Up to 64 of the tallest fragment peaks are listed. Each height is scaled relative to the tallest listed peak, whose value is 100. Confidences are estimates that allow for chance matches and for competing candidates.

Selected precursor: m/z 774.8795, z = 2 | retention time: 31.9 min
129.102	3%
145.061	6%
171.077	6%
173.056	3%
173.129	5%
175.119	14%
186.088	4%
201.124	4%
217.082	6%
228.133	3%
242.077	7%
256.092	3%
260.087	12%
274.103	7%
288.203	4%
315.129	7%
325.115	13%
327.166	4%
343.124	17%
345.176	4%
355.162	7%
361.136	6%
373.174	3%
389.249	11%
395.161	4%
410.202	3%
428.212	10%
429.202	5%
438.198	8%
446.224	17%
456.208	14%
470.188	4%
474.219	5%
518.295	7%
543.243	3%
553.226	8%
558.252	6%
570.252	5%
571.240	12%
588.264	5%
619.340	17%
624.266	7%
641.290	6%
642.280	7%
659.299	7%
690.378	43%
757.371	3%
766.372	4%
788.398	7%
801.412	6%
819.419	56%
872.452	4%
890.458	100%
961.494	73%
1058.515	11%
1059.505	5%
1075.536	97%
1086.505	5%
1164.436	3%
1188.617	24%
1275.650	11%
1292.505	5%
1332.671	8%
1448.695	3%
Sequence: TN[+0.9840]GSLNAAEATETLR
Confidence: near certain
Formula: C62H105N19O27 | Error: +1.1 ppm | Matched intensity: 82% | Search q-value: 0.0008 | Protein match: Penicillin-binding protein activator LpoB (lpoB, P0AB39) | Protein positions: 112-126 | Taxon: Escherichia coli | Residues the ladder does not order: T1-N2
Ion assignments:
129.102	3% (n/a)
145.061	6% (int(GS))
171.077	6% (n/a)
173.056	3% (int(N[+0.9840]G))
173.129	5% (int(SL-CO))
175.119	14% (y1)
186.088	4% (int(NA))
201.124	4% (int(SL))
217.082	6% (b2)
228.133	3% (int(LN))
242.077	7% (int(N[+0.9840]GS-H2O))
256.092	3% (b3-H2O)
260.087	12% (int(N[+0.9840]GS))
274.103	7% (b3)
288.203	4% (y2)
315.129	7% (n/a)
325.115	13% (n/a)
327.166	4% (n/a)
343.124	17% (b4-H2O)
345.176	4% (n/a)
355.162	7% (n/a)
361.136	6% (b4)
373.174	3% (int(N[+0.9840]GSL))
389.249	11% (y3)
395.161	4% (n/a)
410.202	3% (n/a)
428.212	10% (n/a)
429.202	5% (n/a)
438.198	8% (n/a)
446.224	17% (a5)
456.208	14% (b5-H2O)
470.188	4% (n/a)
474.219	5% (b5)
518.295	7% (y4)
543.243	3% (n/a)
553.226	8% (n/a)
558.252	6% (n/a)
570.252	5% (b6-H2O)
571.240	12% (b6-NH3)
588.264	5% (b6)
619.340	17% (y5)
624.266	7% (n/a)
641.290	6% (b7-H2O)
642.280	7% (n/a)
659.299	7% (b7)
690.378	43% (y6)
757.371	3% (n/a)
766.372	4% (parent-NH3(2+))
788.398	7% (n/a)
801.412	6% (y7-H2O)
819.419	56% (y7)
872.452	4% (y8-H2O)
890.458	100% (y8)
961.494	73% (y9)
1058.515	11% (y10-NH3)
1059.505	5% (n/a)
1075.536	97% (y10)
1086.505	5% (n/a)
1164.436	3% (n/a)
1188.617	24% (y11)
1275.650	11% (y12)
1292.505	5% (n/a)
1332.671	8% (y13)
1448.695	3% (n/a)

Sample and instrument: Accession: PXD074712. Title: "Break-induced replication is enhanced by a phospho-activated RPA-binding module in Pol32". The study covers Escherichia coli and Saccharomyces cerevisiae. Sample conditions: material: recombinant Trx-Pol32 RBM (aa 248-264) fusion protein expressed in E. coli; treatment: in vitro kinase reaction with TAP-tagged Cdc7. For digestion, trypsin was used. Data were collected with HCD fragmentation on Orbitrap Exploris 480.